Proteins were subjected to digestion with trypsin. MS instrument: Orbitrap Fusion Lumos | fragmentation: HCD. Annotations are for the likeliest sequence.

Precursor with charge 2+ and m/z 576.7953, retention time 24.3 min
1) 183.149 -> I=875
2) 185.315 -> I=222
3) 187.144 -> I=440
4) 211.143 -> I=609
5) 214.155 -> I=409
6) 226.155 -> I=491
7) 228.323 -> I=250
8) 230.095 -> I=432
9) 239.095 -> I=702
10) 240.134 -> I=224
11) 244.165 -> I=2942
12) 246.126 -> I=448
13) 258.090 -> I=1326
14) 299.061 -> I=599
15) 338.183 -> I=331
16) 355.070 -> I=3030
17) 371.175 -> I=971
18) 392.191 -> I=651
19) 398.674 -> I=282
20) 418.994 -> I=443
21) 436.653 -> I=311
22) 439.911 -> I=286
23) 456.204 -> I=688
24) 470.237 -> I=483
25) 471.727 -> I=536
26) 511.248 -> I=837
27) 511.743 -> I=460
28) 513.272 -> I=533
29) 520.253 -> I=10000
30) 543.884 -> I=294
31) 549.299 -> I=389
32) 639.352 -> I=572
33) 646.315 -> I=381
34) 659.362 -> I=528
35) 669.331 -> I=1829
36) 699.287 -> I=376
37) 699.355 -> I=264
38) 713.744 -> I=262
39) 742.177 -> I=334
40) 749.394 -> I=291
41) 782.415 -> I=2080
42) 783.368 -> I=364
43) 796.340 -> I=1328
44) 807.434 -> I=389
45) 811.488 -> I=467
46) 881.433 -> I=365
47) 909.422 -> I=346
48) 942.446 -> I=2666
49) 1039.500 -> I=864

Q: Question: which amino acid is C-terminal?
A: Lysine, written K.

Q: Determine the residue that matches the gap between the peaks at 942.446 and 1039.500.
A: Between the peaks lies a gap of 97.054, matching proline (P), for which the residue mass is 97.053.

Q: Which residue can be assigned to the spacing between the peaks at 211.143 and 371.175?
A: The two peaks differ by 160.032; this matches cysteine (C) with carbamidomethylation, residue mass 160.031.

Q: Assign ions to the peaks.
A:
- 244.17: y_2 +PK
- 669.33: y_6
- 782.42: y_7 +I
- 942.45: y_8 +C(cam)
- 471.73: y_8^2
- 1039.50: y_9 +P
- 520.25: y_9^2
- 211.14: b_2 +IP
- 371.18: b_3 +C(cam)
- 909.42: b_8
- 226.16: y_2-H2O
- 511.25: y_9-H2O^2
- 511.74: y_9-NH3^2
- 183.15: a_2
- 881.43: a_8
- 230.10: internal PC(cam)-CO
- 258.09: internal PC(cam)

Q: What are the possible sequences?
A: IPC(cam)ISNSHPK, probability 99%

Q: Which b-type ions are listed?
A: b2, b3 and b8.

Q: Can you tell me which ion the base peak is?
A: What appears at m/z 520.253 is y_9^2, namely the last 9 residues (PCISNSHPK), charge 2+.

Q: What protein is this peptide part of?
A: Phosphoenolpyruvate carboxykinase (ATP) (CTHT_0044390, G0S935, Chaetomium thermophilum), residues 395 to 404.

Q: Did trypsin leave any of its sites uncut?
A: No, none.